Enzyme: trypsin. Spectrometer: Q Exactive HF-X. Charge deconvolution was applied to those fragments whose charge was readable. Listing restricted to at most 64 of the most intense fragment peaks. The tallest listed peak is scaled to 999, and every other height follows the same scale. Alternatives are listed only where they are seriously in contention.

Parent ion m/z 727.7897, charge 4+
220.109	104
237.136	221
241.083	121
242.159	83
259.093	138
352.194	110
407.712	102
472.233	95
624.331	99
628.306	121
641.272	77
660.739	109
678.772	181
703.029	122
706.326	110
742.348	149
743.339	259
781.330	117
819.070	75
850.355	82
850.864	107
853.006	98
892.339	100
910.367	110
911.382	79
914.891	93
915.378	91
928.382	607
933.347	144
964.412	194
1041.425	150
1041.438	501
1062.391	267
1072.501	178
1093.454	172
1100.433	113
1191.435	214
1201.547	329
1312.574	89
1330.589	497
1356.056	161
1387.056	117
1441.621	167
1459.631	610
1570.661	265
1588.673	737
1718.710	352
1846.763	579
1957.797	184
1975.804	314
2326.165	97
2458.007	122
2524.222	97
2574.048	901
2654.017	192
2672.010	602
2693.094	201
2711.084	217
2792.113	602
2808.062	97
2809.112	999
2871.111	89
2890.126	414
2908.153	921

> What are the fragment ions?
407.712 y6^2, 472.233 y7^2, 1072.501 y8, 1201.547 y9, 1330.589 y10, 1459.631 y11, 1588.673 y12, 1846.763 y14, 1975.804 y15, 853.006 y19^3, 2672.010 y20, 703.029 y21^4, 237.136 b2, 933.347 b7, 1062.391 b8, 1191.435 b9, 660.739 b10^2, 1312.574 y10-H2O, 1441.621 y11-H2O, 1570.661 y12-H2O, 850.355 y13-H2O^2, 915.378 y14-NH3^2, 1957.797 y15-H2O, 2574.048 y20-H3PO4, 2654.017 y20-H2O, 2711.084 y21-H3PO4, 1356.056 y21-H3PO4^2, 706.326 b6-H3PO4, 964.412 b8-H3PO4, 1093.454 b9-H3PO4, 2908.153 precursor, 241.083 int EE-H2O, 259.093 int EE, 850.864 y13-H2O^2 M+1

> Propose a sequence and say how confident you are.
  VHDRS(ph)EEEEEEEEEEEEEQPRR 0.99